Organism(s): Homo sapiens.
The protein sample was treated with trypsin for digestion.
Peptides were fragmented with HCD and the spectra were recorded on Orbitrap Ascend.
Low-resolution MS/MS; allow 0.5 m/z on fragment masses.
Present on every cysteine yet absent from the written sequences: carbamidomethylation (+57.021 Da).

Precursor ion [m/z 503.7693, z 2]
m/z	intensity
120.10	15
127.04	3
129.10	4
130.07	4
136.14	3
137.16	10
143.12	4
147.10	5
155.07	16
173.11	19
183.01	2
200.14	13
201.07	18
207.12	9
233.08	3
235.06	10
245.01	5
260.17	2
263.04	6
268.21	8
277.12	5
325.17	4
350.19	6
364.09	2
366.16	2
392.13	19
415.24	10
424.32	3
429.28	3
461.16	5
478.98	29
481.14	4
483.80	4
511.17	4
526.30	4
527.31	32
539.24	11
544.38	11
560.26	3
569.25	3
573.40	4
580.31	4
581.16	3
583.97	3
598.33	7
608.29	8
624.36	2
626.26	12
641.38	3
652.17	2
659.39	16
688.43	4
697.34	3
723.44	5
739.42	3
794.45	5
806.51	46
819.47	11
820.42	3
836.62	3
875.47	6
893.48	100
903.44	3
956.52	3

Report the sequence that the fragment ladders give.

Since the precursor at m/z 503.7693 has charge 2+, its neutral mass is 1005.524 Da.

y-ion ladder, read starting at the C-terminus, from H2O plus a proton (19.018):
y 155.07: +136.05 = a gap (residues unknown)
y 268.21: +113.14 = L/I
y 415.24: +147.03 = F
y 544.38: +129.14 = E
y 659.39: +115.01 = D
y 806.51: +147.12 = F
y 893.48: +86.97 = S
MH+ exceeds the last y ion by 113.05, corresponding to L/I

b ladder from the N-terminus, baseline proton = 1.007:
b2 201.07: +200.06 = possibly A + E, or L/I + S, or T + V
b 739.42: +538.35 = a gap (residues unknown)
(MH+ - H2O) less the final b ion: 249.10 = a gap (residues unknown)

What the steps support is LSFDEFL{136.05}; they leave the rest open. Any L could be I.

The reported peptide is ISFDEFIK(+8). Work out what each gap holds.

The gap of 136.05 is K(+8), calculated 136.109.
Total: 1005.526 Da calculated, 1005.524 Da from the precursor.

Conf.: 99%
Interpreted peaks: immonium F 120.10, y1-H2O 137.16, y1 155.07, a2 173.11, b2 201.07, y2 268.21, y3 415.24, y4-H2O 526.30, y4-NH3 527.31, y4 544.38, y5-H2O 641.38, y5 659.39, b6 739.42, y6 806.51, y7-H2O 875.47, y7 893.48